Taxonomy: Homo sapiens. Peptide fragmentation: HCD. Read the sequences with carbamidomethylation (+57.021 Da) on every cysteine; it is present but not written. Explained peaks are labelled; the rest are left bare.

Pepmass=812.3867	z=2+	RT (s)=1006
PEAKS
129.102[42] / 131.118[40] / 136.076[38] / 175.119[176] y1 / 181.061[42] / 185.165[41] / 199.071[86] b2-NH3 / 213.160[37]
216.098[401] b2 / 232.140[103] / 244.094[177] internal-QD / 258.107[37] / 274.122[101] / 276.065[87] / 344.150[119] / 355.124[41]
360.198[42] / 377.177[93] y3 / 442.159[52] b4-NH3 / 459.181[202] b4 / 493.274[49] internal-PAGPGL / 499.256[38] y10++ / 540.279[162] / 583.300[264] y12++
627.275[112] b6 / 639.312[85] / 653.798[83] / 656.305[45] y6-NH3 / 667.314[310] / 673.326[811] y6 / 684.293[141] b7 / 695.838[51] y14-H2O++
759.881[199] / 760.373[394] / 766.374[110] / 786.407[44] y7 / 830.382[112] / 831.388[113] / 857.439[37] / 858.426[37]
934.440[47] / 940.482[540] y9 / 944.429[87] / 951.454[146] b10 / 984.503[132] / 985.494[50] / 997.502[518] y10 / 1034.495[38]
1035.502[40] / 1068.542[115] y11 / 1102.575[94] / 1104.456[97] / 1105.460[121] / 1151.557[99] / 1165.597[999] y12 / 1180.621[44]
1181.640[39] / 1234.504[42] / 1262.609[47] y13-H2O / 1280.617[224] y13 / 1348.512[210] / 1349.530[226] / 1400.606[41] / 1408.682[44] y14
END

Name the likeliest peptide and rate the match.
SQQDPAGPGLPAQSDR
Confidence in the match: 0.99
Could also be: none in contention